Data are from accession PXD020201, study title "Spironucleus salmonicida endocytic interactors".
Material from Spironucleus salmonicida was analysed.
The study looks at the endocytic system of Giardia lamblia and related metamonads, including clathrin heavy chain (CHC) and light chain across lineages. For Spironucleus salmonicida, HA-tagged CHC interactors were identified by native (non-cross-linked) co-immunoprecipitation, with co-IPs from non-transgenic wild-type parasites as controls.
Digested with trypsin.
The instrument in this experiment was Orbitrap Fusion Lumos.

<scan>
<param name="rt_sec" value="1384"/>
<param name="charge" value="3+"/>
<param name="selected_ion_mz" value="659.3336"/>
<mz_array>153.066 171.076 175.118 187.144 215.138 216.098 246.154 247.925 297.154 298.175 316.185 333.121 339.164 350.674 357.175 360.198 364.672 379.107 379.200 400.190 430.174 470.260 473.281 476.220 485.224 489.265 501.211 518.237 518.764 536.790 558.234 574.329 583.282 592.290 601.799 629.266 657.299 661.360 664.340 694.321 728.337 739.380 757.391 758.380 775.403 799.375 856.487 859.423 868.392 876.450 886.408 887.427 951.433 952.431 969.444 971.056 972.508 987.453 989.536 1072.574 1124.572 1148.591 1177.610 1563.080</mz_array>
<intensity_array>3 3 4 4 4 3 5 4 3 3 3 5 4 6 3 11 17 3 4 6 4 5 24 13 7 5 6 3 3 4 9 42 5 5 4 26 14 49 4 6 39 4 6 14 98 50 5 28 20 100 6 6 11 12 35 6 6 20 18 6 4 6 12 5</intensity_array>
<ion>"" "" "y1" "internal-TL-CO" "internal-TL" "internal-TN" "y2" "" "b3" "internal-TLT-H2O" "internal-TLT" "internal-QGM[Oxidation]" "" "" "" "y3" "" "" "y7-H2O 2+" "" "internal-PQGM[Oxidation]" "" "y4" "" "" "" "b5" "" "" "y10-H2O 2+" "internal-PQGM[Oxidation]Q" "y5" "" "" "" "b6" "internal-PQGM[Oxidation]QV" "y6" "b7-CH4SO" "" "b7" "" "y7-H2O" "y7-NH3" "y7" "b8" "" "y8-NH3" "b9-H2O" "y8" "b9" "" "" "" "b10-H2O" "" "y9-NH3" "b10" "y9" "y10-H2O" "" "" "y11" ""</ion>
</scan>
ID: APQGM[Oxidation]QVASTLTNSTLNAR (confident)
Theoretical neutral mass: 1974.9793 Da; Intensity explained: 81%; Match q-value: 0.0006; Source protein: Kinesin-like protein (SS50377_16259, V6LT35); Taxon: Spironucleus salmonicida